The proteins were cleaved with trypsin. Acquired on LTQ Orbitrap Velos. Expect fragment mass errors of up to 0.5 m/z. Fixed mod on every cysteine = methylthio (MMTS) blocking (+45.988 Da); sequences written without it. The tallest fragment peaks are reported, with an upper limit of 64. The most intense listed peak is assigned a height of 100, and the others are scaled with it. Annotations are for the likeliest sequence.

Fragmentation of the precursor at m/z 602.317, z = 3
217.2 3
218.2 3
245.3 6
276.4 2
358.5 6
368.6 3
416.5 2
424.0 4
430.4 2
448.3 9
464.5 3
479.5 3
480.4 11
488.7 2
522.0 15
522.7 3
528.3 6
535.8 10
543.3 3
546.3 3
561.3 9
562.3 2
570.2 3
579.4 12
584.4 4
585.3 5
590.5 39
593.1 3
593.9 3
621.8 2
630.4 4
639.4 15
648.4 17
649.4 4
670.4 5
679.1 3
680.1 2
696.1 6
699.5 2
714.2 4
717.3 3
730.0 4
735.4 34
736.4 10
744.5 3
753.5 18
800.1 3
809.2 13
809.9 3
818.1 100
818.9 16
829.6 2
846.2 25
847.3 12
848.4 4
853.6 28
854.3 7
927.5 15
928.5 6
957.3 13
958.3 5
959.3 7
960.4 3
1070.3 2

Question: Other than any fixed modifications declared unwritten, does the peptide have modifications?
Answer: None to report.

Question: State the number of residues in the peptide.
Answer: 16 residues in total.

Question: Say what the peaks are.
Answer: [(218.2, "y2 +AK"), (448.3, "y4 +TE"), (561.3, "y5 +L"), (648.4, "y6 +S"), (735.4, "y7 +S"), (546.3, "y10++ +DKI"), (639.4, "y11++ +W"), (696.1, "y12++ +L"), (753.5, "y13++ +D"), (818.1, "y14++ +E"), (853.6, "y15++ +A"), (528.3, "b5"), (957.3, "b8 +WDK"), (535.8, "b9++ +I"), (579.4, "b10++ +S"), (730.0, "b13++ +SLT"), (543.3, "y5-H2O"), (562.3, "y5 isotope"), (649.4, "y6 isotope"), (736.4, "y7 isotope"), (958.3, "b8 isotope")]

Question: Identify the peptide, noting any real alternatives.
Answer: VAEDLWDKISSLTEAK (99%)

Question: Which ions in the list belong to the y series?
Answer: y2, y4, y5, y6, y7, y10, y11, y12, y13, y14 and y15.

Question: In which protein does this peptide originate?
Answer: Endoplasmic reticulum resident protein 29 (BEMITA_LOCUS688, A0A9P0A0Y6), residues 175 to 190.

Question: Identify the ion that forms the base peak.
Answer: Peak m/z 818.1 -> y14++: the last 14 residues (EDLWDKISSLTEAK), charge 2+.

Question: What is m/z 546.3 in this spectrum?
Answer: m/z 546.3 corresponds to y10++, i.e. the last 10 residues (DKISSLTEAK), charge 2+.